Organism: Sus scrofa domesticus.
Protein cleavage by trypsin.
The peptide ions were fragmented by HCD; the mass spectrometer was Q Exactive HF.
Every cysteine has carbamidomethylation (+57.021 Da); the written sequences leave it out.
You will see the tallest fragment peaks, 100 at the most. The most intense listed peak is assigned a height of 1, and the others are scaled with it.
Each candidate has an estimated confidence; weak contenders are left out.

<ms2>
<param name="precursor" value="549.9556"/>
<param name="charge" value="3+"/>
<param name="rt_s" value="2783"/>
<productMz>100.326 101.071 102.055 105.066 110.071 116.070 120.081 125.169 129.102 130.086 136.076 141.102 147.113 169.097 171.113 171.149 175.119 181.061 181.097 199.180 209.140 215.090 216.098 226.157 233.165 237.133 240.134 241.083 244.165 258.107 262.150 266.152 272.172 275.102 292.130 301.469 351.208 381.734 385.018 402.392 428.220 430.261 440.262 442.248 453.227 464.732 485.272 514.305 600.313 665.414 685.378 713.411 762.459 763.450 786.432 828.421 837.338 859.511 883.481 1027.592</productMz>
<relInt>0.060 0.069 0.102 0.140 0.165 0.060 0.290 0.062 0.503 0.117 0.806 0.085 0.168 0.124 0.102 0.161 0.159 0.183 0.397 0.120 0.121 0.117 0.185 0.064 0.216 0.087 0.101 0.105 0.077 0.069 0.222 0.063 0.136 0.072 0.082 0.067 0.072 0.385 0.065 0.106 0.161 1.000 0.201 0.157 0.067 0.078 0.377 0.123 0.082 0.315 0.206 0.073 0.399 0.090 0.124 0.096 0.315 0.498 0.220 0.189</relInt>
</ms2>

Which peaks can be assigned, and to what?
175.119 is y1; 272.172 is y2; 440.262 is y4; 665.414 is y6; 762.459 is y7; 381.734 is y7++; 859.511 is y8; 430.261 is y8++; 1027.592 is y10; 514.305 is y10++; 292.130 is b2; 275.102 is b2-NH3; 240.134 is internal APA; 266.152 is internal PAP; 101.071 is Imm-Q; 102.055 is Imm-E; 136.076 is Imm-Y

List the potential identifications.
YQEEAPAPPPKPAPR
Assignment confidence: almost certain